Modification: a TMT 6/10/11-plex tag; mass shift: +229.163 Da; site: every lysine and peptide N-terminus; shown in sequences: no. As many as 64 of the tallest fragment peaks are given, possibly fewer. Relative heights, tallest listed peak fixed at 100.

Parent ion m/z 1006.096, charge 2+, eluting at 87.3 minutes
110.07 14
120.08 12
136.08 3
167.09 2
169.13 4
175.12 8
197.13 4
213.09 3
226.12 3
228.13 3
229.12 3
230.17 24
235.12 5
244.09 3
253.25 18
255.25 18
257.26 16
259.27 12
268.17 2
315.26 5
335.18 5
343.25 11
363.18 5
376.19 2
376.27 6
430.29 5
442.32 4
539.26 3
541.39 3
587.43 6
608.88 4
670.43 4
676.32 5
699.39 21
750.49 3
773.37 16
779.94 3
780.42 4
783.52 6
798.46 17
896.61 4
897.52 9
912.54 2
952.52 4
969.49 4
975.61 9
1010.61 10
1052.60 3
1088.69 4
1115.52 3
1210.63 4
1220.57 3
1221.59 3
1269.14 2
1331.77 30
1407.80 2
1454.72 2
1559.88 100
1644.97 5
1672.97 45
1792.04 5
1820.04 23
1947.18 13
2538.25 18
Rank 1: IVVELIVPVAIEQGM[Oxidation]R
Estimated probability: 90%
Close rivals: none close
Chemical formula: C88[13C]4H160N21[15N]O25S | Matched intensity: 16% | Backbone bonds with an ion: 7 of 15 | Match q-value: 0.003
Fragment ions: 175.12 = y1 | 343.25 = b1 | 442.32 = b2 | 541.39 = b3 | 670.43 = b4 | 783.52 = b5 | 896.61 = b6 | 952.52 = y9-CH4SO | 1820.04 = b15-NH3 | 315.26 = a1 | 230.17 = whole tag

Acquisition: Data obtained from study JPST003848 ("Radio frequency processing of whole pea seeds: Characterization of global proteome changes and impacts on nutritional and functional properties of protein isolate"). Origin (species): Lathyrus oleraceus subsp. oleraceus. Recorded for this sample: material: seed protein isolate. Digestion was done with trypsin. The measurements were made on Q Exactive.